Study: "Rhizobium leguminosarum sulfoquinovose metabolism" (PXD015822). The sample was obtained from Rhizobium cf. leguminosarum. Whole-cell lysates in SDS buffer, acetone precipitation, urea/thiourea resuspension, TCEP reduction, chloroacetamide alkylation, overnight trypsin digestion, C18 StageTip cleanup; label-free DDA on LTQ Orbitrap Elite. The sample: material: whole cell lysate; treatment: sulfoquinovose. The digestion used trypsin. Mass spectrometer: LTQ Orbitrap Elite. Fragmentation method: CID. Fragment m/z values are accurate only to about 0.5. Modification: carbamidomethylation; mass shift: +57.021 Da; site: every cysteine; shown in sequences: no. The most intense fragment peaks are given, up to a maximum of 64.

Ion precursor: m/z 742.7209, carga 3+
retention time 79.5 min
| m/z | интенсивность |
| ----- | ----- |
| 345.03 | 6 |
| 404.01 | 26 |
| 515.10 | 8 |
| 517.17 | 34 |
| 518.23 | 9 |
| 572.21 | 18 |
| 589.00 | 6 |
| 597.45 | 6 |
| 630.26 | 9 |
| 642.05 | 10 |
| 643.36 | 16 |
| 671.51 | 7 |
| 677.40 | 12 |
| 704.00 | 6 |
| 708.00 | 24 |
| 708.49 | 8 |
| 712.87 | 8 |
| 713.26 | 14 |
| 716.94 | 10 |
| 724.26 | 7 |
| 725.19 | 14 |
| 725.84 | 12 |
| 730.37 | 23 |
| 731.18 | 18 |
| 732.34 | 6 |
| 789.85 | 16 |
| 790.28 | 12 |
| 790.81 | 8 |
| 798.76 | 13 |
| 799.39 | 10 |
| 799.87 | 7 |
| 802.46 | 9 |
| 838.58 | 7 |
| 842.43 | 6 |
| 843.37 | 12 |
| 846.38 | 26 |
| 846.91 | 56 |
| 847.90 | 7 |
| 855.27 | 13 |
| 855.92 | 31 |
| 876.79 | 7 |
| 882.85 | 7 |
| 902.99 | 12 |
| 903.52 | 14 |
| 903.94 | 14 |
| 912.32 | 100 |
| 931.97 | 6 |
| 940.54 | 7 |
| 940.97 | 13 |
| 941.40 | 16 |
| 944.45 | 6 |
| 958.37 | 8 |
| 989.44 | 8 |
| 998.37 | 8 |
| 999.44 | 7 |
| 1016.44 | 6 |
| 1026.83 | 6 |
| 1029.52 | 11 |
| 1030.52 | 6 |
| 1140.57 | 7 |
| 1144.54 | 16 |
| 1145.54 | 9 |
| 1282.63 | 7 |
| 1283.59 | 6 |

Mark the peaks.
  912.32 b18++
  517.17 y5
  855.92 b17++
  846.38 b17-H2O++
  404.01 y4
  789.85 b16-H2O++
  798.76 b16++
  677.40 b13++
  902.99 b18-H2O++
  642.05 b12++
  630.26 y6
  802.46 y8
  518.23 y5 isotope
  712.87 b14++
  998.37 b9-NH3 or b20++
  515.10 b5
  724.26 y15++
  1282.63 b12
  944.45 y10
  1283.59 b12 isotope

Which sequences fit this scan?
SLEANYTHVPGIAAATILGDGR
Assignment confidence: confident